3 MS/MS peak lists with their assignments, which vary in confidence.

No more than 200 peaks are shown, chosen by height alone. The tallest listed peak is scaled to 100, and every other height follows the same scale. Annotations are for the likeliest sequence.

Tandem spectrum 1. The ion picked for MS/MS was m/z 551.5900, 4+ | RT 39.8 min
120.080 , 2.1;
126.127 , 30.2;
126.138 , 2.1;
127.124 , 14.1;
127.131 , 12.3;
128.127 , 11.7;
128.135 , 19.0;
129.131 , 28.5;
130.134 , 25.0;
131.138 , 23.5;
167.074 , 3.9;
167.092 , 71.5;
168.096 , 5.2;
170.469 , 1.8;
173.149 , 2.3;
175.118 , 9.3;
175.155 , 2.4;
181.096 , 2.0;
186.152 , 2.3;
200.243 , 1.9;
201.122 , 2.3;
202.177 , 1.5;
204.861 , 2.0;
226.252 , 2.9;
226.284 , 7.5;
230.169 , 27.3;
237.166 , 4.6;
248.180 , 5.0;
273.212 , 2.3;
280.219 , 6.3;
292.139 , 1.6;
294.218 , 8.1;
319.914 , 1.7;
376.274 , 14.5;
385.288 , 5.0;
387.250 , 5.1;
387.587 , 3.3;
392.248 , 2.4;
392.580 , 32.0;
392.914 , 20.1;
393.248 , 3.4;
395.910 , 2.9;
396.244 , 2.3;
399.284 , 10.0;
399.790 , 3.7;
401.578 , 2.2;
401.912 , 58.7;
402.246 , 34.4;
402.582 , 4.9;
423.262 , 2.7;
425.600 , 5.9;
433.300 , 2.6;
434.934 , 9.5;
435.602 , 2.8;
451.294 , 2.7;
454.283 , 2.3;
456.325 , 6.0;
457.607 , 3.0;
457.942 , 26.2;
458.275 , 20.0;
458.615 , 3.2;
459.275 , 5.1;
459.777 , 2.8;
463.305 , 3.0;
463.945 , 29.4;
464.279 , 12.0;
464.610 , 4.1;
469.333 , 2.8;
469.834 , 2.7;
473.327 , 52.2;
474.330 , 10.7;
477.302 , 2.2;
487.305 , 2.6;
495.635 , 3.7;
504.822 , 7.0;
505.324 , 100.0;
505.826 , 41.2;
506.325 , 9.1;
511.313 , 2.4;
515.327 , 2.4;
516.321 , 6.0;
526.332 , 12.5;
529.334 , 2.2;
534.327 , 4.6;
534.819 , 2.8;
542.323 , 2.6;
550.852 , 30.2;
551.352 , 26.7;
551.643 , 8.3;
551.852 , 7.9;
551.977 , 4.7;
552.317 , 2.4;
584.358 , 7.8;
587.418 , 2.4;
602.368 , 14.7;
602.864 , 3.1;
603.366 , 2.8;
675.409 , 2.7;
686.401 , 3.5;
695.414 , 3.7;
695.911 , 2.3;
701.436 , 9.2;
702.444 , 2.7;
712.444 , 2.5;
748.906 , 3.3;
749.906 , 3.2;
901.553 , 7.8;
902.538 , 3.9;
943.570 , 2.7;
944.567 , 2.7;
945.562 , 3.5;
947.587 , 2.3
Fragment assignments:
126.127 → tag reporter
127.124 → tag reporter
127.131 → tag reporter
128.127 → tag reporter
128.135 → tag reporter
129.131 → tag reporter
130.134 → tag reporter
131.138 → tag reporter
201.122 → internal-SI
230.169 → whole tag
237.166 → y_2^2
294.218 → b_1^2
376.274 → y_1
399.284 → b_3^2
399.790 → b_3^2 M+1
401.912 → b_6^3
402.246 → b_6^3 M+1
402.582 → b_6^3 M+2
434.934 → b_7^3
463.945 → b_8^3
464.279 → b_8^3 M+1
464.610 → b_8^3 M+2
473.327 → y_2
474.330 → y_2 M+1
505.324 → b_5^2
505.826 → b_5^2 M+1
506.325 → b_5^2 M+2
584.358 → y_3-H2O
602.368 → y_3
603.366 → y_3 M+1
695.414 → b_8^2
695.911 → b_8^2 M+1
701.436 → y_4
702.444 → y_4 M+1
901.553 → y_6
First choice: (+229.16)-K(+229.16)PLPDH(+57.02)VSIVEPK(+229.16) 75%; alternatively other 25%

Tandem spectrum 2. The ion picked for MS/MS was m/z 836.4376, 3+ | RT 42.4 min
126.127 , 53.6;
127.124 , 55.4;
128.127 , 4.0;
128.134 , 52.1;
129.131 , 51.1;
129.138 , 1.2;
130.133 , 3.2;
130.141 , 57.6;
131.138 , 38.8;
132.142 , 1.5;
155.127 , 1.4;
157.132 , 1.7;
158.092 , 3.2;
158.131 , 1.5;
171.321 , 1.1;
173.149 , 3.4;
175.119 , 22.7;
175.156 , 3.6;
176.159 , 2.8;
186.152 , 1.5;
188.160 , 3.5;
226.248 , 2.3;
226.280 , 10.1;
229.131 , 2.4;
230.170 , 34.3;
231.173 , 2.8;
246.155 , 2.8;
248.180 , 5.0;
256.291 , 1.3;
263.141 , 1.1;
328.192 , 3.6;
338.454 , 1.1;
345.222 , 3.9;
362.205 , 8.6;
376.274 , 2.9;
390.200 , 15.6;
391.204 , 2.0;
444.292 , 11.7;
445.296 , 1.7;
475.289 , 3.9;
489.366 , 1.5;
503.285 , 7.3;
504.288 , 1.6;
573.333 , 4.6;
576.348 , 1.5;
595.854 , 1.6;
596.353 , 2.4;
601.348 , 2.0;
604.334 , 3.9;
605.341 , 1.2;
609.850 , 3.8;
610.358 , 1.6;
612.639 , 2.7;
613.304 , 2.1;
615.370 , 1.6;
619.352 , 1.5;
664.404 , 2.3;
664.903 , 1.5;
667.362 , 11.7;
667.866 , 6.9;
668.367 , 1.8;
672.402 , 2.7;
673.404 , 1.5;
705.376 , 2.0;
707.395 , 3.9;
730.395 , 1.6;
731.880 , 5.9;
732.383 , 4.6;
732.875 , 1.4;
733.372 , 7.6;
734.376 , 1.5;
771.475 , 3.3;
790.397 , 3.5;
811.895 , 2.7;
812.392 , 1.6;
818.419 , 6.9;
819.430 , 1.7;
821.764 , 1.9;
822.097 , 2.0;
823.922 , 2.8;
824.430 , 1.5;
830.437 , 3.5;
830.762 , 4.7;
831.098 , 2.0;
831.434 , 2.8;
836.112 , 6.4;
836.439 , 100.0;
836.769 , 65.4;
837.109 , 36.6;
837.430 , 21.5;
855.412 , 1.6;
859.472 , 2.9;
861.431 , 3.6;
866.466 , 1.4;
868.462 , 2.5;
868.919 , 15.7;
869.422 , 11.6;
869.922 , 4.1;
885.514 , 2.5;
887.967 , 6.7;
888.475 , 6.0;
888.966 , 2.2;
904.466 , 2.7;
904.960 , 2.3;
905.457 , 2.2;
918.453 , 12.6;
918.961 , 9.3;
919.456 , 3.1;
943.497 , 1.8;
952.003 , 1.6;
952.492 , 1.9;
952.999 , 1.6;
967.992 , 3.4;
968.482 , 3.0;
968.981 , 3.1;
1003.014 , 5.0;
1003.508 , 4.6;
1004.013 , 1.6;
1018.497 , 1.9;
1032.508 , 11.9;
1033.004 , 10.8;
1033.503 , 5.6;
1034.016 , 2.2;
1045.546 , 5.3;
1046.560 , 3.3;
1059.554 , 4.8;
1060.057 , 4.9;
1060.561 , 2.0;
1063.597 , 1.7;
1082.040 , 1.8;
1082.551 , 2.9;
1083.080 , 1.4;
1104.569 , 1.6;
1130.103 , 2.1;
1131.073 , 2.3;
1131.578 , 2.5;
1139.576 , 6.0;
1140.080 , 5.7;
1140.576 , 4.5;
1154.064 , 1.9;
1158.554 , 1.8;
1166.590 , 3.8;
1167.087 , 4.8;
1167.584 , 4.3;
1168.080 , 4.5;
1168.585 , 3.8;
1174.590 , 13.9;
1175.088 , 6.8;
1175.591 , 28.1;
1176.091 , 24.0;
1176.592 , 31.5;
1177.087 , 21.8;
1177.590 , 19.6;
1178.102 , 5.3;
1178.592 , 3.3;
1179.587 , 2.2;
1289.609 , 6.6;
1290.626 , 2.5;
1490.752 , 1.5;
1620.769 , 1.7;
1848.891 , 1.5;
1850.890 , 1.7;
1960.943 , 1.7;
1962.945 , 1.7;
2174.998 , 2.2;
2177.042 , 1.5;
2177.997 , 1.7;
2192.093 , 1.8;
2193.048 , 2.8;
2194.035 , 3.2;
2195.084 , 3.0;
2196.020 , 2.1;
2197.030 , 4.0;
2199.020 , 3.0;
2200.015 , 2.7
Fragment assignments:
126.127 → tag reporter
127.124 → tag reporter
128.127 → tag reporter
128.134 → tag reporter
129.131 → tag reporter
129.138 → tag reporter
130.133 → tag reporter
130.141 → tag reporter
131.138 → tag reporter
132.142 → tag reporter M+1
158.092 → y_1-NH3
175.119 → y_1
229.131 → y_2-NH3
230.170 → whole tag
231.173 → whole tag M+1
246.155 → y_2
328.192 → y_3-NH3
345.222 → y_3
362.205 → a_1
390.200 → b_1
391.204 → b_1 M+1
444.292 → y_4
445.296 → y_4 M+1
475.289 → a_2
503.285 → b_2
504.288 → b_2 M+1
573.333 → y_5
601.348 → internal-GAK(+229.16)D
604.334 → b_3
605.341 → b_3 M+1
609.850 → b_7^2
610.358 → b_7^2 M+1
615.370 → internal-EGAK(+229.16)
667.362 → b_8^2
667.866 → b_8^2 M+1
668.367 → b_8^2 M+2
672.402 → y_6
673.404 → y_6 M+1
705.376 → a_4
731.880 → b_9^2
732.383 → b_9^2 M+1
733.372 → b_4
734.376 → b_4 M+1
771.475 → y_7
790.397 → b_5
811.895 → b_10^2
812.392 → b_10^2 M+1
830.437 → precursor-H2O^3
836.439 → precursor^3
836.769 → precursor^3 M+1
837.109 → precursor^3 M+2
861.431 → b_6
868.919 → b_11^2
869.422 → b_11^2 M+1
869.922 → b_11^2 M+2
885.514 → y_8
887.967 → y_14^2
888.475 → y_14^2 M+1
918.453 → b_12^2
918.961 → b_12^2 M+1
919.456 → b_12^2 M+2
952.492 → y_15^2
952.999 → y_15^2 M+1
967.992 → b_13^2
1003.014 → y_16^2
1003.508 → y_16^2 M+1
1004.013 → y_16^2 M+2
1032.508 → b_14^2
1033.004 → b_14^2 M+1
1033.503 → b_14^2 M+2
1045.546 → y_9
1059.554 → y_17^2
1060.057 → y_17^2 M+1
1060.561 → y_17^2 M+2
1082.040 → b_15^2
1082.551 → b_15^2 M+1
1174.590 → y_10
1289.609 → y_11
First choice: (+229.16)-C(+57.02)LTEGAK(+229.16)DEC(+57.02)NVVEVVAR 99%
Chemical formula: C99[13C]8H181N27[15N]2O35S2

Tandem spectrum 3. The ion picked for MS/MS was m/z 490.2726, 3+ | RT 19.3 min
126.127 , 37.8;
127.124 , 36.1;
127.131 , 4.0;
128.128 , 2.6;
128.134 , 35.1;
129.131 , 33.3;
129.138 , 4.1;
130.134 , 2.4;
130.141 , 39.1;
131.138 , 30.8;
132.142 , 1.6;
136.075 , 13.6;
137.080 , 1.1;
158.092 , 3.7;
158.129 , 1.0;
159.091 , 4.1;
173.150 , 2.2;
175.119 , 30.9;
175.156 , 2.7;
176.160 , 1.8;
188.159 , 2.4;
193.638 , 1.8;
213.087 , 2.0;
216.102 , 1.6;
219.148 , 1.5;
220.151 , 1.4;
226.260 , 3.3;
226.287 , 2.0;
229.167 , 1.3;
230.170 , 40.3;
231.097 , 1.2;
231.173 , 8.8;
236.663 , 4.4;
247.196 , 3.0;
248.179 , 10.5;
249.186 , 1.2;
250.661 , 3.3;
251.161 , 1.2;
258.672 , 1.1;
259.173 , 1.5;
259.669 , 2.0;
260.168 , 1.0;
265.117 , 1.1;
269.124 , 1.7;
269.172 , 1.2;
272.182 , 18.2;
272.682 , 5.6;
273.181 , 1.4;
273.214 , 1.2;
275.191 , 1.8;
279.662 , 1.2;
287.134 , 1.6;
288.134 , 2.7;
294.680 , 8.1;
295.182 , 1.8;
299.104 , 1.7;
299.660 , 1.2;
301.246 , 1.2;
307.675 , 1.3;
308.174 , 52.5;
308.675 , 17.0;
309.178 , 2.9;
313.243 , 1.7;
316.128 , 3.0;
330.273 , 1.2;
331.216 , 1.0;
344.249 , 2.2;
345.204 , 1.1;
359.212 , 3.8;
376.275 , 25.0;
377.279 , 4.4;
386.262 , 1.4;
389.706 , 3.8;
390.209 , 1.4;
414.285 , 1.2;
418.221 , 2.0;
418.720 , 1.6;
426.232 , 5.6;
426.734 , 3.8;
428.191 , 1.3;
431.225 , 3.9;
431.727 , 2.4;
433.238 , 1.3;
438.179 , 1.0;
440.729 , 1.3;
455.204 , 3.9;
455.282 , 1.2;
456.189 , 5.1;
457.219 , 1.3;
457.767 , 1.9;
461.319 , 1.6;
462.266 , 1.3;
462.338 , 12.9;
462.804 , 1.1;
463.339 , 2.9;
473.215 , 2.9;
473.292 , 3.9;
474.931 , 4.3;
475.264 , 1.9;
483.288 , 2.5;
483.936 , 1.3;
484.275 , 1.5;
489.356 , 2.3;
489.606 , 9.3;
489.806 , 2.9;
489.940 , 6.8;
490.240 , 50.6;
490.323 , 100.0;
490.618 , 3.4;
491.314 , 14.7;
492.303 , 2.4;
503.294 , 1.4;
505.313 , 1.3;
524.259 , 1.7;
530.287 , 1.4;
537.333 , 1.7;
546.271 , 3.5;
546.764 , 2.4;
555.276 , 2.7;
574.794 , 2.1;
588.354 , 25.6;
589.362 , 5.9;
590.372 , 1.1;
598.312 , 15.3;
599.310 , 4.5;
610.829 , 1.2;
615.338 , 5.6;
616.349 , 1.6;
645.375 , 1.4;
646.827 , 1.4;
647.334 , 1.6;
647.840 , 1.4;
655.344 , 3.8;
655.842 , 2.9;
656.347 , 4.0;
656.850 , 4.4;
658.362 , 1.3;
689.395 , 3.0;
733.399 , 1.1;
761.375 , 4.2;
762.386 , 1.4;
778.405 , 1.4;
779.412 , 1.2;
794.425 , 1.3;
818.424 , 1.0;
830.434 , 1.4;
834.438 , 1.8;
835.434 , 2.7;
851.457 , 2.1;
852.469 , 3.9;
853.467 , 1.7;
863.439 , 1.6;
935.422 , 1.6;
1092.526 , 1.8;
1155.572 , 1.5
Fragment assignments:
126.127 → tag reporter
127.124 → tag reporter
127.131 → tag reporter
128.128 → tag reporter
128.134 → tag reporter
129.131 → tag reporter
129.138 → tag reporter
130.134 → tag reporter
130.141 → tag reporter
131.138 → tag reporter
132.142 → tag reporter M+1
136.075 → immonium Y
137.080 → immonium Y M+1
193.638 → b_1^2
213.087 → internal-PD
230.170 → whole tag
231.173 → whole tag M+1
250.661 → b_2^2
251.161 → b_2^2 M+1
265.117 → internal-YT
294.680 → y_3^2
295.182 → y_3^2 M+1
299.660 → b_3-NH3^2
308.174 → b_3^2
308.675 → b_3^2 M+1
309.178 → b_3^2 M+2
345.204 → y_4^2
376.275 → y_1
377.279 → y_1 M+1
389.706 → b_4^2
390.209 → b_4^2 M+1
418.221 → y_5-NH3^2
418.720 → y_5-NH3^2 M+1
431.225 → b_5-H2O^2
431.727 → b_5-H2O^2 M+1
473.292 → y_2-H2O
483.288 → b_2-NH3
483.936 → precursor-NH3^3
484.275 → precursor-NH3^3 M+1
489.606 → precursor^3
489.940 → precursor^3 M+1
546.271 → b_7^2
588.354 → y_3
589.362 → y_3 M+1
598.312 → b_3-NH3
599.310 → b_3-NH3 M+1
615.338 → b_3
689.395 → y_4
761.375 → b_4-NH3
778.405 → b_4
779.412 → b_4 M+1
835.434 → y_5-NH3
852.469 → y_5
853.467 → y_5 M+1
First choice: (+229.16)-RNDYTPDK(+229.16) via the M+2 peak 98%
Chemical formula: C58[13C]8H105N15[15N]2O20

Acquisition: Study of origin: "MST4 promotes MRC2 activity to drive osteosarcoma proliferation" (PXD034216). The sample comes from Homo sapiens. The sample: strain: SaOS-2; material: osteosarcoma cells; tmt mix: MST4 overexpression and empty vector control, three replicates each. Proteolysis was carried out with trypsin. Instrument and fragmentation method: Orbitrap Fusion, HCD.